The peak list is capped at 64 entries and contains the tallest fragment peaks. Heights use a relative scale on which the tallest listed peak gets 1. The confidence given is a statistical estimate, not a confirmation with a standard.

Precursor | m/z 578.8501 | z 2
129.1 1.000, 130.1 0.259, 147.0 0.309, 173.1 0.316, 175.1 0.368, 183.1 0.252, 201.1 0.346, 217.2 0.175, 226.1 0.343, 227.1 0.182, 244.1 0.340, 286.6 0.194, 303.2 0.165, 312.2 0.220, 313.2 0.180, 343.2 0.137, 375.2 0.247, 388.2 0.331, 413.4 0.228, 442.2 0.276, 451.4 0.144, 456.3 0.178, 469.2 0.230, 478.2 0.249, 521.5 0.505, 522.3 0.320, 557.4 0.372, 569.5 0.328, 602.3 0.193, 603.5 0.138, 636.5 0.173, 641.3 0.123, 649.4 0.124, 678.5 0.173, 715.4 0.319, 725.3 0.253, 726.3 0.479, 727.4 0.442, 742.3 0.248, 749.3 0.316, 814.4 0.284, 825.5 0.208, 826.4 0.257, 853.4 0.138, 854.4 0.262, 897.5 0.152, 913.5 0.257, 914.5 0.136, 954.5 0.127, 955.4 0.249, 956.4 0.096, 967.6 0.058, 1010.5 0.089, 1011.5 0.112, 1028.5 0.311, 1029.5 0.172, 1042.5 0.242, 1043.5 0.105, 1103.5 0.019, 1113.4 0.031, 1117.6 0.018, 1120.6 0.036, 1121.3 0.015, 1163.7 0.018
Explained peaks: y1-H2O = 129.1 | y1 = 147.0 | b2-H2O = 226.1 | b2 = 244.1 | b3 = 343.2 | y4 = 388.2 | b4 = 442.2 | p-H2O(2+) = 569.5 | y6 = 602.3 | y7 = 715.4 | y8 = 814.4 | b9 = 897.5 | y9 = 913.5 | y9 iso1 = 914.5 | b10 = 1010.5 | y10-NH3 = 1011.5 | y10 = 1028.5 | y10 iso1 = 1029.5
Ranking:
- KDVVLVDAGLK | confident
Modified residues: none | Elemental formula: C52H93N13O16 | Monoisotopic mass: 1155.6863 Da | Error: -0.6 ppm | Backbone bonds with an ion: 8 of 10 | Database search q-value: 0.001 | Peptide ends: one end was not made by the enzyme | Order not shown by the fragments: V6-D7, A8-G9

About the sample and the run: Cleavage enzyme: trypsin. Instrument: Orbitrap Fusion (fragmentation by HCD). Low-resolution MS/MS; allow 0.5 m/z on fragment masses.